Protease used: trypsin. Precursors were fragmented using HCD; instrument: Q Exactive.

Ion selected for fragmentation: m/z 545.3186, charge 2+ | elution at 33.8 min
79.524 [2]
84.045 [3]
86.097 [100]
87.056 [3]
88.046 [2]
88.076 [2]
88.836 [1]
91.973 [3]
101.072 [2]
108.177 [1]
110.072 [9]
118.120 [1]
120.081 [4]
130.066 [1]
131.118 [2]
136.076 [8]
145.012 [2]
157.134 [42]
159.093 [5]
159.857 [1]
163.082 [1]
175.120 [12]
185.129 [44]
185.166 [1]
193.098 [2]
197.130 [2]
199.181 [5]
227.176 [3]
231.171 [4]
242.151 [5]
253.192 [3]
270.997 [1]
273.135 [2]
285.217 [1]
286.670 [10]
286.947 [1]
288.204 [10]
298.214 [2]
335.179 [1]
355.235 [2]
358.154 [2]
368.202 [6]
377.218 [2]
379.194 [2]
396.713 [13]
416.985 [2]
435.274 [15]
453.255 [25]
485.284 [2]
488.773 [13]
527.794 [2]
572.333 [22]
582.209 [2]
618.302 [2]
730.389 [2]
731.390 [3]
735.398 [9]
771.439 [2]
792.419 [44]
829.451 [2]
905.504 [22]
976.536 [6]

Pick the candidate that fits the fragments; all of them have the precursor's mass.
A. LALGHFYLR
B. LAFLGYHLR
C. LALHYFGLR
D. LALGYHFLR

The answer is D, LALGYHFLR.

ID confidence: 99%
Assigned peaks:
y_1 175.120
y_2 288.204
y_3 435.274
y_4 572.333
y_4^2 286.670
y_5 735.398
y_5^2 368.202
y_6 792.419
y_6^2 396.713
y_7 905.504
y_7^2 453.255
y_8 976.536
y_8^2 488.773
b_2 185.129
b_3 298.214
b_4 355.235
a_2 157.134
internal ALG 242.151
internal GYH 358.154
Imm-L/I 86.097
Imm-H 110.072
Imm-F 120.081
Imm-Y 136.076